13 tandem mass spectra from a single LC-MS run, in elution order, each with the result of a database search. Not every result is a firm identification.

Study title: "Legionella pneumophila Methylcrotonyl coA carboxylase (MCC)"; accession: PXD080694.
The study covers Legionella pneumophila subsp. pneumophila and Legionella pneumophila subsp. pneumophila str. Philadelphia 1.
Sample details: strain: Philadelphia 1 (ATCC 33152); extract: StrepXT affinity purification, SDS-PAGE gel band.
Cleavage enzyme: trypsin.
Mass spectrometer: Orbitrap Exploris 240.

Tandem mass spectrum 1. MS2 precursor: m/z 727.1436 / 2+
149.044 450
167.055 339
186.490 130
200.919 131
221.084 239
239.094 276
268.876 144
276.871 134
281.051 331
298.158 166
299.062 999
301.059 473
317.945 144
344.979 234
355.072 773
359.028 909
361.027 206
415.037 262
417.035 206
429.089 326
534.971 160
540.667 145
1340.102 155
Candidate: unassigned

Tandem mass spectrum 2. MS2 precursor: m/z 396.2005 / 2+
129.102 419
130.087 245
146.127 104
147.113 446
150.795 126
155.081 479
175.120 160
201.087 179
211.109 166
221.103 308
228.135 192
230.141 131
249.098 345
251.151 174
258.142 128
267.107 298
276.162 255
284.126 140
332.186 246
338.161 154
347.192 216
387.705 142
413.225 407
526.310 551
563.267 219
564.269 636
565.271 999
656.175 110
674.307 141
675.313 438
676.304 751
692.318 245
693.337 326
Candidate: not identified

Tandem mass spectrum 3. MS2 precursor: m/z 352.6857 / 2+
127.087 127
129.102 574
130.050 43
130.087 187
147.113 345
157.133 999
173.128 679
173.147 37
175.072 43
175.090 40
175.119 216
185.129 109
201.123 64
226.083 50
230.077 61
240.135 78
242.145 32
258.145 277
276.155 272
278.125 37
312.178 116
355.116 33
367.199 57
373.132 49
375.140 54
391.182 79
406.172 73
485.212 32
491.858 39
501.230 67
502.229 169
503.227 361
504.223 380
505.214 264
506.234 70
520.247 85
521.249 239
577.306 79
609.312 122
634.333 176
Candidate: unidentified

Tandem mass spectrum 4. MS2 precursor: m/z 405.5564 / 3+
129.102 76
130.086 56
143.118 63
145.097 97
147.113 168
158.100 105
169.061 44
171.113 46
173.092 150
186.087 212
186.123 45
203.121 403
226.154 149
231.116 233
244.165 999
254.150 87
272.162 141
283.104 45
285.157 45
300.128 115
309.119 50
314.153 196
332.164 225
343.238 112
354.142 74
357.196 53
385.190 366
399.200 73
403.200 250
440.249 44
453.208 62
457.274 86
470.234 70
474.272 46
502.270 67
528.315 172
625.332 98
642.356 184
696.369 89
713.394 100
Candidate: MVTAVANANVPK
Estimated confidence: high
Runners-up: none
Elemental formula: C52H91N15O16S
Annotation:
129.102 76 y1-H2O
130.086 56 y1-NH3
143.118 63 int. AV-CO
145.097 97 int. TA-CO
147.113 168 y1
158.100 105 unknown
169.061 44 unknown
171.113 46 int. AV
173.092 150 int. TA
186.087 212 int. AN
186.123 45 unknown
203.121 403 a2
226.154 149 y2-H2O
231.116 233 b2
244.165 999 y2
254.150 87 int. VTA-H2O
272.162 141 int. VTA
283.104 45 unknown
285.157 45 int. VAN
300.128 115 int. NAN
309.119 50 unknown
314.153 196 b3-H2O
332.164 225 b3
343.238 112 y3
354.142 74 unknown
357.196 53 y7(2+)
385.190 366 b4-H2O
399.200 73 int. NANV
403.200 250 b4
440.249 44 y4-NH3
453.208 62 unknown
457.274 86 y4
470.234 70 unknown
474.272 46 a5
502.270 67 b5
528.315 172 y5
625.332 98 y6-NH3
642.356 184 y6
696.369 89 y7-NH3
713.394 100 y7

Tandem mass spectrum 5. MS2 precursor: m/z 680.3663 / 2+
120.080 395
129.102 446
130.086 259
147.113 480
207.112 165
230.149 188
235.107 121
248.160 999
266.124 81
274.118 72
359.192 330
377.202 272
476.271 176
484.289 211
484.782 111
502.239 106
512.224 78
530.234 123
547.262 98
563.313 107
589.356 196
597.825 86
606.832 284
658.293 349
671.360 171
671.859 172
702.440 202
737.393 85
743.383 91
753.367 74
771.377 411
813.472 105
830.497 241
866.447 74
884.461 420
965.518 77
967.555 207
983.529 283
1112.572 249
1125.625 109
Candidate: FSGTHQILVETK
Estimated confidence: low
Runners-up: FSGTHQIIVETK [low]
The sequence fits with Ile and with Leu.
Annotation (first sequence):
120.080 395 imm(F)
129.102 446 y1-H2O
130.086 259 y1-NH3
147.113 480 y1
207.112 165 a2
230.149 188 y2-H2O
235.107 121 b2
248.160 999 y2
266.124 81 int. HQ
274.118 72 b3-H2O
359.192 330 y3-H2O
377.202 272 y3
476.271 176 y4
484.289 211 unknown
484.782 111 unknown
502.239 106 a5
512.224 78 b5-H2O
530.234 123 b5
547.262 98 unknown
563.313 107 y10(2+)
589.356 196 y5
597.825 86 y11-H2O(2+)
606.832 284 y11(2+)
658.293 349 b6
671.360 171 p-H2O(2+)
671.859 172 p-NH3(2+)
702.440 202 y6
737.393 85 unknown
743.383 91 a7
753.367 74 b7-H2O
771.377 411 b7
813.472 105 y7-NH3
830.497 241 y7
866.447 74 b8-H2O
884.461 420 b8
965.518 77 b9-H2O
967.555 207 y8
983.529 283 b9
1112.572 249 b10
1125.625 109 y10

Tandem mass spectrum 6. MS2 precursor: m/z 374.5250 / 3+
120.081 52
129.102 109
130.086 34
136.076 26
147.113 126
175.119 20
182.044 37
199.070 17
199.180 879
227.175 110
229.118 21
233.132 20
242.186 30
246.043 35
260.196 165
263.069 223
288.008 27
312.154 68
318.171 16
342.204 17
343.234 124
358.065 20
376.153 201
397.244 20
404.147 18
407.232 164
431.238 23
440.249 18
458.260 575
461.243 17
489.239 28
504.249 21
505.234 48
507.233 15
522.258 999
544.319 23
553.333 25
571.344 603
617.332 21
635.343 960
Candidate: not identified

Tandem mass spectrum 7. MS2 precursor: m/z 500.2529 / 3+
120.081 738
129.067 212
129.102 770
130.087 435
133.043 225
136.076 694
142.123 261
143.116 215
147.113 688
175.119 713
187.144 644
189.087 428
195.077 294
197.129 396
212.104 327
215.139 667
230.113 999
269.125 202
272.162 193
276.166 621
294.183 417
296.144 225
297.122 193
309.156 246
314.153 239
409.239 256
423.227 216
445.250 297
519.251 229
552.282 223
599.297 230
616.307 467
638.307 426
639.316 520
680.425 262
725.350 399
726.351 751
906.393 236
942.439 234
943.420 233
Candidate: unknown

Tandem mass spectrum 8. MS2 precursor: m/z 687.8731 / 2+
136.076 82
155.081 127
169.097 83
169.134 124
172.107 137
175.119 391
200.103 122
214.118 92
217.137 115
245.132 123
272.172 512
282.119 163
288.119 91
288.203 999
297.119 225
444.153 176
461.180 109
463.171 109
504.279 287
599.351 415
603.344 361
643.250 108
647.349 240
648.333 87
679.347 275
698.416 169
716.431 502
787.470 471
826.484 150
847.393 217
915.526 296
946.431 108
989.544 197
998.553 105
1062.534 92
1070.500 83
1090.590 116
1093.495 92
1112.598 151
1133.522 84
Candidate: VGGATYQVPVEVR
Estimated confidence: fairly high
Runners-up: none
Elemental formula: C61H99N17O19
Annotation:
136.076 82 imm(Y)
155.081 127 unknown
169.097 83 unknown
169.134 124 unknown
172.107 137 unknown
175.119 391 y1
200.103 122 unknown
214.118 92 b3
217.137 115 unknown
245.132 123 unknown
272.172 512 unknown
282.119 163 unknown
288.119 91 unknown
288.203 999 unknown
297.119 225 unknown
444.153 176 unknown
461.180 109 unknown
463.171 109 unknown
504.279 287 unknown
599.351 415 y5
603.344 361 unknown
643.250 108 unknown
647.349 240 unknown
648.333 87 unknown
679.347 275 unknown
698.416 169 y6
716.431 502 unknown
787.470 471 unknown
826.484 150 y7
847.393 217 unknown
915.526 296 unknown
946.431 108 unknown
989.544 197 y8
998.553 105 unknown
1062.534 92 unknown
1070.500 83 unknown
1090.590 116 y9
1093.495 92 unknown
1112.598 151 unknown
1133.522 84 unknown

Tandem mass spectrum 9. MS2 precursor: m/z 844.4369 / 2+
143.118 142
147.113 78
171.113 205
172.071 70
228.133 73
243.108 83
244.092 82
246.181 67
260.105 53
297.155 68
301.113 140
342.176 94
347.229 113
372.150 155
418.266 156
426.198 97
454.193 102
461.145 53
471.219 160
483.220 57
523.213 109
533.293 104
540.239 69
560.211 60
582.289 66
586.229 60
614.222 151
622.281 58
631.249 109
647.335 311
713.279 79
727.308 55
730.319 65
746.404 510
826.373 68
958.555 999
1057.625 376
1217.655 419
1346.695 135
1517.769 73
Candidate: VAGNEC[Carbamidomethyl]VIVVNDATVK
Estimated confidence: high
Runners-up: none
Elemental formula: C71H122N20O25S
Annotation:
143.118 142 a2
147.113 78 y1
171.113 205 b2
172.071 70 int. GN
228.133 73 b3
243.108 83 int. AGN
244.092 82 int. NE
246.181 67 y2
260.105 53 int. C[Carbamidomethyl]V
297.155 68 unknown
301.113 140 int. GNE
342.176 94 b4
347.229 113 y3
372.150 155 int. AGNE
418.266 156 y4
426.198 97 unknown
454.193 102 b5-NH3
461.145 53 int. GNEC[Carbamidomethyl]
471.219 160 b5
483.220 57 unknown
523.213 109 unknown
533.293 104 y5
540.239 69 unknown
560.211 60 unknown
582.289 66 unknown
586.229 60 unknown
614.222 151 b6-NH3
622.281 58 unknown
631.249 109 b6
647.335 311 y6
713.279 79 unknown
727.308 55 unknown
730.319 65 b7
746.404 510 y7
826.373 68 b8-NH3
958.555 999 y9
1057.625 376 y10
1217.655 419 y11
1346.695 135 y12
1517.769 73 y14

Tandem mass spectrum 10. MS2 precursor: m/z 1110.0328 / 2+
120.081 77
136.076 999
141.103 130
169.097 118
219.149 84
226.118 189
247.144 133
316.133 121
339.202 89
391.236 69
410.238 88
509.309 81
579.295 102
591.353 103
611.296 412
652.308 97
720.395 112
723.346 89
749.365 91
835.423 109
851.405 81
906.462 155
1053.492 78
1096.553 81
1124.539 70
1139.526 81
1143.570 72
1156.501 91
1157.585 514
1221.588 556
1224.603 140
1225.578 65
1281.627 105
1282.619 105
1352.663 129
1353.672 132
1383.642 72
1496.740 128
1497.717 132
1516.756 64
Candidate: no peptide assigned

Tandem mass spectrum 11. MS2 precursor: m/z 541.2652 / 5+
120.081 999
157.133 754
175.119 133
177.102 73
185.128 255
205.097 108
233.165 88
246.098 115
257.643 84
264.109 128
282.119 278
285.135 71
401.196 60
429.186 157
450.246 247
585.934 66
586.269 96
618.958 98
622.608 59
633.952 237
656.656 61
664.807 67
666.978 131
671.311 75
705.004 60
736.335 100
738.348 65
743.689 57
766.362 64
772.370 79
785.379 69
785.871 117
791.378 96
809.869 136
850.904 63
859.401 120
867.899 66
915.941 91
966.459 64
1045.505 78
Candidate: no confident match

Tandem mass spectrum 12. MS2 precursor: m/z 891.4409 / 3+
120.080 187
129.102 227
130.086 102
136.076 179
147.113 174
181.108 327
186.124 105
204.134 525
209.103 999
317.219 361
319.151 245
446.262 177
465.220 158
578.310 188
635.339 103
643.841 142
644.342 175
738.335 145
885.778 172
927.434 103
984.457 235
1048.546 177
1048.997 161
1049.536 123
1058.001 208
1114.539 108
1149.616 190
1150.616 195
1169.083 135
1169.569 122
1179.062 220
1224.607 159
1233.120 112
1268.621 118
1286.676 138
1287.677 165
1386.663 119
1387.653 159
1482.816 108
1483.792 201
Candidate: HAQGAIC[Carbamidomethyl]YTTSPVHTLDNFLELGK
Estimated confidence: fairly high
Runners-up: none
Elemental formula: C118H182N32O37S
Annotation:
120.080 187 imm(F)
129.102 227 y1-H2O
130.086 102 y1-NH3
136.076 179 imm(Y)
147.113 174 y1
181.108 327 a2
186.124 105 y2-H2O
204.134 525 y2
209.103 999 b2
317.219 361 y3
319.151 245 b3-H2O
446.262 177 y4
465.220 158 b5
578.310 188 b6
635.339 103 unknown
643.841 142 y11(2+)
644.342 175 y11(2+) isotope
738.335 145 b7
885.778 172 unknown
927.434 103 unknown
984.457 235 unknown
1048.546 177 unknown
1048.997 161 unknown
1049.536 123 unknown
1058.001 208 unknown
1114.539 108 unknown
1149.616 190 y10
1150.616 195 y10 isotope
1169.083 135 unknown
1169.569 122 unknown
1179.062 220 unknown
1224.607 159 unknown
1233.120 112 unknown
1268.621 118 unknown
1286.676 138 y11
1287.677 165 y11 isotope
1386.663 119 unknown
1387.653 159 unknown
1482.816 108 unknown
1483.792 201 unknown

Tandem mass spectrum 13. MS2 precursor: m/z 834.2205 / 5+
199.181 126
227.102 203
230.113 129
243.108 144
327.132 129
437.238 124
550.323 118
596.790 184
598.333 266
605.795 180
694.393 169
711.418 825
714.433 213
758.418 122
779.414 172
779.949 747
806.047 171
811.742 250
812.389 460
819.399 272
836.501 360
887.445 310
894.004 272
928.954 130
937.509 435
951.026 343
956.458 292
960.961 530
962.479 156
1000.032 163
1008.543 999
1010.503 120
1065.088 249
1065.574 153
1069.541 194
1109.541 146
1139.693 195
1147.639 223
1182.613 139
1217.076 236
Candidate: KNNQLIPEPLLTQSSAPDNSVM[Oxidation]SEFDIILHGESYHVK
Estimated confidence: fairly high
Runners-up: none
Elemental formula: C183H288N48O61S
Annotation:
199.181 126 unknown
227.102 203 unknown
230.113 129 unknown
243.108 144 unknown
327.132 129 int. PDN
437.238 124 int. IPEP
550.323 118 int. PEPLL
596.790 184 unknown
598.333 266 b5
605.795 180 unknown
694.393 169 b6-NH3
711.418 825 b6
714.433 213 unknown
758.418 122 unknown
779.414 172 y13(2+)
779.949 747 unknown
806.047 171 unknown
811.742 250 unknown
812.389 460 unknown
819.399 272 y7
836.501 360 unknown
887.445 310 y15(2+)
894.004 272 unknown
928.954 130 unknown
937.509 435 b8
951.026 343 unknown
956.458 292 y8
960.961 530 y16(2+)
962.479 156 unknown
1000.032 163 unknown
1008.543 999 unknown
1010.503 120 y17(2+)
1065.088 249 unknown
1065.574 153 unknown
1069.541 194 y9
1109.541 146 unknown
1139.693 195 unknown
1147.639 223 b10
1182.613 139 y10
1217.076 236 y21(2+)